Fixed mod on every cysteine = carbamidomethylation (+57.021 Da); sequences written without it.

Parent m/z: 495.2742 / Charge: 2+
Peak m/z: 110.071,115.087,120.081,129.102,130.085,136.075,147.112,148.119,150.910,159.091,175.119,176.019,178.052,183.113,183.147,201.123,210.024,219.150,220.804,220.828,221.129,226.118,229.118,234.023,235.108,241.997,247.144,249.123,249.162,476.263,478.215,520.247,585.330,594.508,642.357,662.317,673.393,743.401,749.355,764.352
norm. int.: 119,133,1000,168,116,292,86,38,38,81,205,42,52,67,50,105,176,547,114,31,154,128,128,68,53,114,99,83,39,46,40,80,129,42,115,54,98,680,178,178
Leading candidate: FVTGPIAER
Probability: 95%
Alternative assignments: n/a
Mods: none; Molecular formula: C45H72N12O13; Calculated monoisotopic mass: 988.5342 Da; Mass error: -0.3 ppm; Bond coverage: 4 of 8; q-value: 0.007; Observed mass: 988.534 Da; Residues whose order the peaks leave open: F1-V2, P5-E8
What each peak is:
175.119 y(1)
585.330 y(5)
642.357 y(6)
743.401 y(7)
247.144 b(2)
219.150 a(2)
183.113 VT-H2O internal
201.123 VT internal
120.081 immonium F

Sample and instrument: The peptides come from proteins digested with trypsin. What were the spectra measured on? Orbitrap Fusion. Note that fragments of known charge are reported as if singly charged.